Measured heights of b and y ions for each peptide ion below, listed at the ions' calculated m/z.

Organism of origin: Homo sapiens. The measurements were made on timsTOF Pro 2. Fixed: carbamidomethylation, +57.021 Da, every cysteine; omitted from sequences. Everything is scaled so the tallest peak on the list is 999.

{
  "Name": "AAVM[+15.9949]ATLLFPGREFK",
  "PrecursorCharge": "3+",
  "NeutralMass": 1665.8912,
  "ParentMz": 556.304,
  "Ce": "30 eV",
  "data": [[294.181,999,"y2"],[423.224,776,"y3"],[604.345,726,"y10++"],[639.864,732,"y11++"],[687.366,397,"b13++"],[713.382,589,"y12++"],[733.399,658,"y6"],[787.438,292,"b8"],[880.468,509,"y7"],[993.552,323,"y8"]]
}

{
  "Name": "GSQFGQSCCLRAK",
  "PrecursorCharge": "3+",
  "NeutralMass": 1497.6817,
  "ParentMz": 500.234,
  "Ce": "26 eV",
  "data": [[447.718,587,"y7++"],[487.335,539,"y4"],[511.747,565,"y8++"],[540.258,999,"y9++"],[605.268,749,"b6"],[613.792,986,"y10++"],[647.366,500,"y5"],[677.821,127,"y11++"],[807.396,88,"y6"],[894.428,294,"y7"],[1022.487,355,"y8"],[1079.508,96,"y9"]]
}

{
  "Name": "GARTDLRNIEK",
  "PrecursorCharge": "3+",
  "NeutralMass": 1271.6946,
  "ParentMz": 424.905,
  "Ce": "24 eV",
  "data": [[285.167,383,"b3"],[386.737,447,"y6++"],[442.738,368,"b8++"],[499.281,374,"b9++"],[501.242,999,"b5"],[503.282,211,"y4"],[563.802,610,"b10++"],[572.825,362,"y9++"],[608.344,166,"y10++"],[614.326,100,"b6"],[659.383,341,"y5"]]
}

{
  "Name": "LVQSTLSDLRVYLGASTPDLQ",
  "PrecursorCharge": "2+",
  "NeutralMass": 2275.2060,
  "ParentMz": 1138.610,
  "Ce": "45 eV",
  "data": [[472.240,999,"y4"],[573.288,326,"y5"],[788.378,775,"y8"],[844.441,479,"b8"],[1064.526,612,"y10"],[1212.695,224,"b11"],[1319.695,724,"y12"],[1432.779,560,"y13"]]
}

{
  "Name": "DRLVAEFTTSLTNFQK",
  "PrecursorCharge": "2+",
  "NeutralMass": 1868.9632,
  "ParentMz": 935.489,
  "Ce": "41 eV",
  "data": [[275.171,749,"y2"],[484.288,999,"b4"],[536.283,405,"y4"],[637.330,603,"y5"],[831.436,672,"b7"],[837.446,542,"y7"],[932.484,534,"b8"],[938.494,784,"y8"],[1186.610,353,"y10"],[1233.647,672,"b11"],[1386.690,568,"y12"]]
}

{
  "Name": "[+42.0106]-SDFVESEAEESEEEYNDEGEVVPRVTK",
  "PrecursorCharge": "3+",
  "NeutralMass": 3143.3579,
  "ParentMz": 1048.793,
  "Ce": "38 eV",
  "data": [[392.145,608,"b3"],[491.214,762,"b4"],[600.383,541,"y5"],[620.256,395,"b5"],[671.852,565,"y12++"],[699.451,403,"y6"],[707.288,470,"b6"],[798.520,197,"y7"],[836.331,312,"b7"],[882.426,324,"y15++"],[907.368,505,"b8"],[946.947,154,"y16++"],[990.463,446,"y17++"],[1036.411,438,"b9"],[1054.985,351,"y18++"],[1119.506,328,"y19++"],[1155.024,999,"y20++"],[1165.453,272,"b10"],[1219.546,553,"y21++"],[1263.062,430,"y22++"],[1327.583,494,"y23++"],[1377.117,454,"y24++"],[1510.570,205,"b13"]]
}

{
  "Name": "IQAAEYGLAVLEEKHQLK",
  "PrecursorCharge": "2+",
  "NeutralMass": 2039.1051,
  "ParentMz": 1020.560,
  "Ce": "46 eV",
  "data": [[513.267,545,"b5"],[525.314,504,"y4"],[653.409,596,"y5"],[733.352,706,"b7"],[917.473,999,"b9"],[1024.579,686,"y8"],[1527.853,767,"y13"]]
}

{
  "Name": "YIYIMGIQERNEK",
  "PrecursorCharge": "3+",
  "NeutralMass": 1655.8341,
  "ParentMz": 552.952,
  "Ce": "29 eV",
  "data": [[277.155,162,"b2"],[390.198,75,"y3"],[402.204,399,"y6++"],[440.218,221,"b3"],[487.257,231,"y8++"],[546.299,278,"y4"],[552.777,350,"y9++"],[553.302,365,"b4"],[609.319,383,"y10++"],[634.329,231,"b10++"],[675.342,237,"y5"],[684.343,241,"b5"],[690.851,999,"y11++"],[691.350,579,"b11++"],[741.364,290,"b6"],[747.393,422,"y12++"],[755.872,269,"b12++"],[803.401,188,"y6"],[916.485,37,"y7"],[973.506,245,"y8"],[1104.547,249,"y9"],[1217.631,45,"y10"]]
}

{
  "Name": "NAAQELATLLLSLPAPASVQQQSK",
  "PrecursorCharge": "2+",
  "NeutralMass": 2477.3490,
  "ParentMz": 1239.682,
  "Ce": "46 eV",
  "data": [[362.203,524,"y3"],[514.226,489,"b5"],[618.321,657,"y5"],[627.310,342,"b6"],[698.347,901,"b7"],[717.389,293,"y6"],[799.394,433,"b8"],[804.421,517,"y7"],[912.479,768,"b9"],[972.511,461,"y9"],[1025.563,999,"b10"],[1138.647,657,"b11"],[1140.601,943,"y11"],[1225.679,587,"b12"],[1253.685,419,"y12"],[1338.763,447,"b13"],[1340.717,356,"y13"],[1435.816,461,"b14"],[1453.801,545,"y14"],[1566.885,377,"y15"]]
}

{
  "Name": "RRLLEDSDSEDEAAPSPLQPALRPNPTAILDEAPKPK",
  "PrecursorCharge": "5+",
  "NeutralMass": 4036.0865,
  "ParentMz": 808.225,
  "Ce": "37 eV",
  "data": [[244.166,689,"y2"],[392.227,999,"b6++"],[469.313,531,"y4"],[758.847,696,"b13++"],[783.447,373,"b6"],[784.420,892,"y7"],[794.366,689,"b14++"],[886.408,708,"b16++"],[897.504,424,"y8"],[964.552,538,"y18++"],[1010.588,613,"y9"],[1028.581,278,"y19++"],[1055.506,885,"b19++"],[1081.625,247,"y10"],[1085.123,544,"y20++"],[1177.166,759,"y22++"]]
}

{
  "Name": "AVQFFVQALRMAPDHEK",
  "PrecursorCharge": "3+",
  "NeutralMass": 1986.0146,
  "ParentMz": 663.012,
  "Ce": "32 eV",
  "data": [[276.155,102,"y2"],[299.171,173,"b3"],[413.214,274,"y3"],[446.240,134,"b4"],[492.240,189,"y8++"],[528.241,140,"y4"],[548.782,443,"y9++"],[580.832,174,"b10++"],[584.301,187,"y10++"],[593.308,127,"b5"],[625.294,261,"y5"],[646.353,153,"b11++"],[648.330,430,"y11++"],[692.377,85,"b6"],[696.331,129,"y6"],[697.864,661,"y12++"],[730.398,73,"b13++"],[771.398,329,"y13++"],[820.435,113,"b7"],[827.372,138,"y7"],[844.932,752,"y14++"],[856.440,154,"b15++"],[908.962,999,"y15++"],[958.496,136,"y16++"],[983.473,125,"y8"],[1004.556,147,"b9"],[1096.557,109,"y9"],[1295.652,133,"y11"]]
}

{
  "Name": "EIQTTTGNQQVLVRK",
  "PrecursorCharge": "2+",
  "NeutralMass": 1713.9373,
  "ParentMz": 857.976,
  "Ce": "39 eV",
  "data": [[243.134,999,"b2"],[371.193,634,"b3"],[472.240,335,"b4"],[515.366,479,"y4"],[614.435,539,"y5"],[870.552,155,"y7"],[1041.616,54,"y9"],[1142.664,479,"y10"]]
}

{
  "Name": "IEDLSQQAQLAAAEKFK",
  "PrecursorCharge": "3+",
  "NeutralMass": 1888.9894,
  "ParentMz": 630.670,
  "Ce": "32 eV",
  "data": [[243.134,330,"b2"],[276.163,76,"y4++"],[294.181,112,"y2"],[347.200,147,"y6++"],[358.161,309,"b3"],[382.719,215,"y7++"],[422.276,144,"y3"],[439.261,182,"y8++"],[471.245,166,"b4"],[503.290,280,"y9++"],[538.809,211,"y10++"],[551.319,143,"y4"],[558.277,143,"b5"],[602.838,169,"y11++"],[622.356,106,"y5"],[666.867,154,"y12++"],[686.336,107,"b6"],[693.393,385,"y6"],[710.383,203,"y13++"],[764.430,456,"y7"],[766.925,115,"y14++"],[814.394,132,"b7"],[824.439,999,"y15++"],[877.514,199,"y8"],[885.431,94,"b8"],[888.960,514,"y16++"],[1005.573,229,"y9"],[1013.490,186,"b9"],[1076.610,285,"y10"],[1126.574,118,"b10"],[1204.668,103,"y11"],[1332.727,122,"y12"],[1419.759,82,"y13"]]
}